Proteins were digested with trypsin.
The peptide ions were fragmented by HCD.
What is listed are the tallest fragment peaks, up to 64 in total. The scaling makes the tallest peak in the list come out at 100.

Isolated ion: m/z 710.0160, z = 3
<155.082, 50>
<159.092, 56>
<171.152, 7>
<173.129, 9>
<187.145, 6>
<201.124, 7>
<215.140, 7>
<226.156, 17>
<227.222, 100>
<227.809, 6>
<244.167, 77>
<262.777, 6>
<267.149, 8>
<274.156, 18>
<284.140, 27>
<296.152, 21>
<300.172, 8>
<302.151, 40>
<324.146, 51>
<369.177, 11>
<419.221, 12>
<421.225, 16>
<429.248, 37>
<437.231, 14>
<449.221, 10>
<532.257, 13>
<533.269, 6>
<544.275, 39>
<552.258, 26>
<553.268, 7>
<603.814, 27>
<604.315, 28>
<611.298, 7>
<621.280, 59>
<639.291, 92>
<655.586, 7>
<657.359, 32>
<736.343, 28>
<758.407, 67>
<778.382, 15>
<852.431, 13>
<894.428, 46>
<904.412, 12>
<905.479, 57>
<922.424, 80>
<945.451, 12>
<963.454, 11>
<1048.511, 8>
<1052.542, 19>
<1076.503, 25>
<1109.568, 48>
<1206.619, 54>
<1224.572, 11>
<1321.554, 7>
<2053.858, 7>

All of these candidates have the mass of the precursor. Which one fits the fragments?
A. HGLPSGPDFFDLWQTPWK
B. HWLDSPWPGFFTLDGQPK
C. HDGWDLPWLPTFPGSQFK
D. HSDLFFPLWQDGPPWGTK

B fits best.

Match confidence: confident, 99%
Annotation: 639.291 [b5]; 922.424 [b7]; 244.167 [y2]; 758.407 [y7]; 621.280 [b5-H2O]; 905.479 [y8]; 159.092 [immonium W]; 1206.619 [y11]; 324.146 [b2]; 155.082 [PG internal]; 1109.568 [y10]; 894.428 [a7]; 302.151 [PGF internal]; 544.275 [y5]; 429.248 [y4]; 657.359 [y6]; 604.315 [y11++ iso1]; 736.343 [b6]; 284.140 [PW internal]; 603.814 [y11++]; 552.258 [b4]; 1076.503 [b9]; 296.152 [a2]; 1052.542 [y9]; 226.156 [y2-H2O]; 437.231 [b3]; 419.221 [b3-H2O]; 904.412 [b7-H2O]; 449.221 [PGFF internal]; 300.172 [WL internal]; 611.298 [a5]; 215.140 [TL internal]; 187.145 [TL-CO internal]